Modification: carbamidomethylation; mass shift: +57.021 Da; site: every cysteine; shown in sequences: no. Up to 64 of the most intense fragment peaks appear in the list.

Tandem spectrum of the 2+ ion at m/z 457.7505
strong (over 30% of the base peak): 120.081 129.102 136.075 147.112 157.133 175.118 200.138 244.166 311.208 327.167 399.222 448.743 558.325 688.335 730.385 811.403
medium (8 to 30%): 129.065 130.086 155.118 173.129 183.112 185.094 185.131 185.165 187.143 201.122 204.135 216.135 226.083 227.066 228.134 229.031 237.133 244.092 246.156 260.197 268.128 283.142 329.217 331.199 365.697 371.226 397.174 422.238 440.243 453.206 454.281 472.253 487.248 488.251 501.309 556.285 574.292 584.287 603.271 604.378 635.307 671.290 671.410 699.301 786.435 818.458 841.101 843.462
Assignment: QDIGGLSPK (prob. 99%)
Mods: none | Formula: C39H67N11O14 | Matched intensity: 30% | Taxon: Homo sapiens | Precursor neutral mass: 913.486 Da
What each peak is: 129.102 [y1-H2O], 130.086 [y1-NH3], 147.112 [y1], 226.083 [b2-H2O], 227.066 [b2-NH3], 228.134 [internal IGG], 244.092 [b2], 244.166 [y2], 331.199 [y3], 397.174 [b4-NH3], 448.743 [parent-H2O²⁺], 453.206 [b5-H2O], 501.309 [y5], 558.325 [y6], 671.410 [y7], 786.435 [y8]

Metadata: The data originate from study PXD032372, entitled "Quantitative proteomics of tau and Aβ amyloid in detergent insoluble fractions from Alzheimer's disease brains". Sample source (organism): Homo sapiens. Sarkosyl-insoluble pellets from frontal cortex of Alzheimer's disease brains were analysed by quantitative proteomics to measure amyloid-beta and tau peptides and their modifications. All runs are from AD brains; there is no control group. Digest: trypsin. The measurements used Orbitrap Eclipse as the mass spectrometer and HCD for fragmentation.